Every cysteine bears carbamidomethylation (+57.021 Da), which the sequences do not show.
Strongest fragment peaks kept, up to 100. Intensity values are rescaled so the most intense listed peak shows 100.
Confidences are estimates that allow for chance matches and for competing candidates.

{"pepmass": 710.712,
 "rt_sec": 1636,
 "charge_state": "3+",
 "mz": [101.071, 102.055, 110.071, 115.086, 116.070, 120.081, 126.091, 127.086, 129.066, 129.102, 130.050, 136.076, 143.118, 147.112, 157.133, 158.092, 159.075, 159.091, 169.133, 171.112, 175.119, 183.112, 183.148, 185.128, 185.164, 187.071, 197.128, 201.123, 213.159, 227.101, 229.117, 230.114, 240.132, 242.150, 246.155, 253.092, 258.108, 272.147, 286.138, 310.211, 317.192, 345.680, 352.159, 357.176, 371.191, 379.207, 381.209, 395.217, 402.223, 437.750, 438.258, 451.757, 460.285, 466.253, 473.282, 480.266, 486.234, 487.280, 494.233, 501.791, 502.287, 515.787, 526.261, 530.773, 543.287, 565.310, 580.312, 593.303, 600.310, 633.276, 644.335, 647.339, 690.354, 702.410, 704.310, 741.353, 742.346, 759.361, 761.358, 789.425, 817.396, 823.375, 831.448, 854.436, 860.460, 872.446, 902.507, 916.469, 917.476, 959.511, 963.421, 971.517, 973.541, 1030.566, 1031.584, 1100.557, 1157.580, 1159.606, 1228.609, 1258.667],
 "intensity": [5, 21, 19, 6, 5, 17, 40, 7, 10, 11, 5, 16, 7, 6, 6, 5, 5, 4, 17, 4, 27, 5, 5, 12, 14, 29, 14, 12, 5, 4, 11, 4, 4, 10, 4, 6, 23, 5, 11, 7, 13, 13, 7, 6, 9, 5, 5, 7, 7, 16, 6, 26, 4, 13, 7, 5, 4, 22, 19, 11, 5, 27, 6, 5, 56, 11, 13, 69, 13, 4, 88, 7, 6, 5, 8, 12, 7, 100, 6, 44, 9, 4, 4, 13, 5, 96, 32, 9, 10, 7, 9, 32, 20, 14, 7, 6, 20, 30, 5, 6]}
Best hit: AK[+42.0106]HDVPVLAGEVIDTPEAAR
Chance of being right: 0.99
Not ruled out: -
Calculated mass: 2129.1117 Da; Intensity explained: 79%; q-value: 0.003; Protein's organism: Streptomyces coelicolor; Neutral mass: 2129.114 Da; Cleavage: one end was not made by the enzyme
Peak annotations: 101.071 [int(AG-CO)], 102.055 [imm E], 110.071 [imm H], 126.091 [imm K(ac)-NH3], 129.066 [int(AG)], 143.118 [imm K(ac)], 157.133 [int(LA-CO)], 158.092 [y1-NH3], 159.075 [int(GE-CO)], 169.133 [int(VP-CO)], 175.119 [y1], 185.128 [int(LA)], 185.164 [int(VL-CO)], 187.071 [int(GE)], 197.128 [int(VP)], 201.123 [int(EV-CO)], 213.159 [int(VL)], 227.101 [int(PE)], 229.117 [int(EV)], 242.150 [b2], 246.155 [y2], 253.092 [int(HD)], 258.108 [int(AGE)], 272.147 [y5 2+], 286.138 [int(GEV)], 310.211 [int(PVL)], 317.192 [y3], 345.680 [b6 2+], 352.159 [int(HDV)], 357.176 [int(AGEV)], 371.191 [int(LAGE)], 379.207 [b3], 395.217 [b7 2+], 451.757 [b8 2+], 487.280 [b9 2+], 494.233 [b4], 515.787 [b10 2+], 526.261 [y5-NH3], 543.287 [y5], 565.310 [a5], 580.312 [b11 2+], 593.303 [b5], 644.335 [y6], 690.354 [b6], 741.353 [y7-H2O], 759.361 [y7], 789.425 [b7], 854.436 [y8-H2O], 872.446 [y8], 902.507 [b8], 971.517 [y9], 973.541 [b9], 1030.566 [b10], 1100.557 [y10], 1157.580 [y11], 1159.606 [b11], 1228.609 [y12], 1258.667 [b12]

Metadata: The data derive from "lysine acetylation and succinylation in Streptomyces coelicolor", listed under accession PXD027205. The analysed material came from Streptomyces coelicolor. Recorded for this sample: strain: M145; material: mycelium cells; medium: TSB with 50 mM glucose; time: log phase, 2 days. Protease used: trypsin. Spectra were acquired by HCD fragmentation; the instrument was Q Exactive HF-X.